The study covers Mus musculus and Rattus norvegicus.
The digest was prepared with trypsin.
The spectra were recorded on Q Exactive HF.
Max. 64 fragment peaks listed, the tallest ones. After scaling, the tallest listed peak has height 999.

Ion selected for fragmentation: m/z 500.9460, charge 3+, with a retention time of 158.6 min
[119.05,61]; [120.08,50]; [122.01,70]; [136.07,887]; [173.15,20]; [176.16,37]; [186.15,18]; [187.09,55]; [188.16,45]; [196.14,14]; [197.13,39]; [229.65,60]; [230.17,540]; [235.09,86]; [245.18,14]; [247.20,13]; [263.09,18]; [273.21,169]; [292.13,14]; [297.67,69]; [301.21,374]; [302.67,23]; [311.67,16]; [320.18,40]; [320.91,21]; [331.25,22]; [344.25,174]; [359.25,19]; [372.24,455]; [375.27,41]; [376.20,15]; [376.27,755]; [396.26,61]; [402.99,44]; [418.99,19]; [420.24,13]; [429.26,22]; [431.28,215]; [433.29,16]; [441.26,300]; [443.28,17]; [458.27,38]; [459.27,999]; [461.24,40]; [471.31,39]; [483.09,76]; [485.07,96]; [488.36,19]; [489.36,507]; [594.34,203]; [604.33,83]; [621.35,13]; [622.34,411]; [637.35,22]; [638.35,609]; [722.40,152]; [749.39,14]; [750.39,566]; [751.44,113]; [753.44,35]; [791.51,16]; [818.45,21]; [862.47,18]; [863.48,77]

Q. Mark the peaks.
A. [(376.27, "y1 +K[TMT6plex]"), (489.36, "y2 +L"), (245.18, "y2++"), (638.35, "y3 +C[Methylthio]"), (751.44, "y4 +L"), (301.21, "b1 +[TMT6plex]-A"), (372.24, "b2 +A"), (459.27, "b3 +S"), (622.34, "b4 +Y"), (750.39, "b5 +Q"), (863.48, "b6 +L"), (359.25, "y1-NH3"), (862.47, "y5-NH3"), (441.26, "b3-H2O"), (604.33, "b4-H2O"), (273.21, "a1"), (344.25, "a2"), (431.28, "a3"), (594.34, "a4"), (722.40, "a5"), (235.09, "internal-LC[Methylthio]-CO"), (263.09, "internal-LC[Methylthio]"), (292.13, "internal-YQ"), (136.07, "imm. Y"), (230.17, "cleaved tag")]

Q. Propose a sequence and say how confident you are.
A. [TMT6plex]-AASYQLC[Methylthio]LK[TMT6plex] [almost certain, 99%]

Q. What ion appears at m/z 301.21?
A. Peak m/z 301.21 -> b1: the first residue (A), charge 1+.

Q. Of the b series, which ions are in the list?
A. b1, b2, b3, b4, b5 and b6.

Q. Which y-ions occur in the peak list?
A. y1, y2, y3 and y4.